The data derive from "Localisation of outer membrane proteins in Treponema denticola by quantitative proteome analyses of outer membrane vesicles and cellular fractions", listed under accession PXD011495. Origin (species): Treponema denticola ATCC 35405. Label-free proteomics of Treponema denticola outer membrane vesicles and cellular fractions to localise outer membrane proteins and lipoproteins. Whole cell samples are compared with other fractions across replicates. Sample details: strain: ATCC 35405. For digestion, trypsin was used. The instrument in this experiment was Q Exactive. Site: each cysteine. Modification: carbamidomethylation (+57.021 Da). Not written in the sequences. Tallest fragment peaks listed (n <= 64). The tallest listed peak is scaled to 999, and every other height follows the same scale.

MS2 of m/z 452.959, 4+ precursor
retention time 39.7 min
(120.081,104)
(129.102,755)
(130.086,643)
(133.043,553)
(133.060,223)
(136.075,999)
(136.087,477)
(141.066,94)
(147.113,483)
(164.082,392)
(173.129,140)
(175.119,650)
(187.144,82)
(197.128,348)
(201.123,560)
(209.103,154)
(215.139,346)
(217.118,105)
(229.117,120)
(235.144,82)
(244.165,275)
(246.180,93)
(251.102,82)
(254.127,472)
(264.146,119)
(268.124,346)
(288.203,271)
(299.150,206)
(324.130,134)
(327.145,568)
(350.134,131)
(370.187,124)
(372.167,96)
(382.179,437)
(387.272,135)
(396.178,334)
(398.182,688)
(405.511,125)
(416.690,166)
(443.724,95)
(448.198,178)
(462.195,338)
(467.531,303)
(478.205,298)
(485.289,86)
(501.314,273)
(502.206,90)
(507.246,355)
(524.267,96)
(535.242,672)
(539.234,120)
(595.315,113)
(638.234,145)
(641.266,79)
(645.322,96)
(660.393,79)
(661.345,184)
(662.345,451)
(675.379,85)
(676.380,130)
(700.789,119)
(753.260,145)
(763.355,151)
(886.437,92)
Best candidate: (+26)-HYAHIDCPGHADYVK (prob. 90%)
Modified residues: an acetaldehyde adduct on the N-terminus; Intensity explained: 67%; Cleavages seen: 12 of 14; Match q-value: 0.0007; Species: Treponema denticola; Residues whose order the peaks leave open: I5-D6, P8-G9
Peak identities:
immonium Y	136.075
y1-H2O	129.102
b3	398.182
b4	535.242
y1-NH3	130.086
b2	327.145
int. ID-CO	201.123
immonium C(cam)	133.043
y1	147.113
a1	136.087
y4-NH3 2+	254.127
b6 2+	382.179
b1	164.082
y4-NH3	507.246
b4 2+	268.124
b7 2+	462.195
b12 3+	467.531
int. PGHAD	478.205
a2	299.150
int. AH	209.103
b6	763.355
int. HAD	324.130
int. ADY	350.134
b10 3+	405.511
a3	370.187
int. ID	229.117
b9 2+	539.234
b12 2+	700.789
y5	595.315
y4	524.267
int. YAH	372.167
y8 2+	443.724
y2	246.180
y8	886.437
int. PGHADY	641.266